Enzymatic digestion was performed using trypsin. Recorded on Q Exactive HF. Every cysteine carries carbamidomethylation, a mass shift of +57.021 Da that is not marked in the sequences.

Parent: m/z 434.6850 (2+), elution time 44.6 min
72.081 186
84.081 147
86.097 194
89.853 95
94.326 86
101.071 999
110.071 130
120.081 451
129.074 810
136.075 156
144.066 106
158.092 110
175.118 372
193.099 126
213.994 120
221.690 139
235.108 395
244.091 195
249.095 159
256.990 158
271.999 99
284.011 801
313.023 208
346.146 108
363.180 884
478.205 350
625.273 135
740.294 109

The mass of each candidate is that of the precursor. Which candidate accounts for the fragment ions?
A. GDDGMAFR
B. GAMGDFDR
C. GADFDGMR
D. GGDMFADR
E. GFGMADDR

C fits best. Matches (b and y ions) = 1 for A, 2 for B, 6 for C, 1 for D and 1 for E.

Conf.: firm, 99%
Peak identities: 101.071 [a2+], 363.180 [y3+], 120.081 [imm. F], 175.118 [y1+], 478.205 [y4+], 244.091 [b3+], 625.273 [y5+], 158.092 [y1-NH3+], 740.294 [y6+], 346.146 [y3-NH3+]